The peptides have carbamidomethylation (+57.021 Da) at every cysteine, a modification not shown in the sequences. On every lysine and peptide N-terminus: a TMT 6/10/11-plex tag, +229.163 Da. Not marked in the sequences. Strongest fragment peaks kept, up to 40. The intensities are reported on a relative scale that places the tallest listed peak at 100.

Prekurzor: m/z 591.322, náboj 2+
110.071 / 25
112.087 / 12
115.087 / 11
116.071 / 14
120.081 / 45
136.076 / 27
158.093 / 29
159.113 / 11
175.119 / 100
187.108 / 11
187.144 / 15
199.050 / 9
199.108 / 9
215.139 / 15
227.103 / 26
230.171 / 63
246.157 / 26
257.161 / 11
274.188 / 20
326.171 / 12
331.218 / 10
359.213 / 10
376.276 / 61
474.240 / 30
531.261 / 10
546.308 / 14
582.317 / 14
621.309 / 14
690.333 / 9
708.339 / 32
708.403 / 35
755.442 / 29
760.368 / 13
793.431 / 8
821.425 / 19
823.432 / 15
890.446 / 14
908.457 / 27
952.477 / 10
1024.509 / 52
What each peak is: y1 at 175.12 | whole tag at 230.17 | Imm-F at 120.08 | y6 at 708.40 | b4 at 708.34 | b2 at 474.24 | y1-NH3 at 158.09 | b6 at 908.46 | y2 at 274.19 | b5 at 821.43 | y7 at 823.43 | b3 at 621.31 | precursor-H2O++ at 582.32 | b6-H2O at 890.45 | Imm-R-NH3 at 112.09 | y2-NH3 at 257.16 | internal SV at 187.11 | internal SV-CO at 159.11 | a1 at 331.22 | b1 at 359.21 | b4-H2O at 690.33 | a5 at 793.43
Suggested sequence: EDFSLSVR
ID confidence: 99%
Monoisotopic mass: 1180.6291 Da | Matched intensity: 59% | Cleavages seen: 7 of 7 | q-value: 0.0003 | Precursor neutral mass: 1180.629 Da | Residues whose order the peaks leave open: none

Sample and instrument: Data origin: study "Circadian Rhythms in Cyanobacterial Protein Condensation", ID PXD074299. The material is from Synechococcus elongatus PCC 7942 = FACHB-805. Conditions of this sample: strain: PCC 7942; time: dawn; extract: insoluble pellet fraction. The digestion used trypsin. Instrument and fragmentation method: Orbitrap Fusion Lumos, HCD.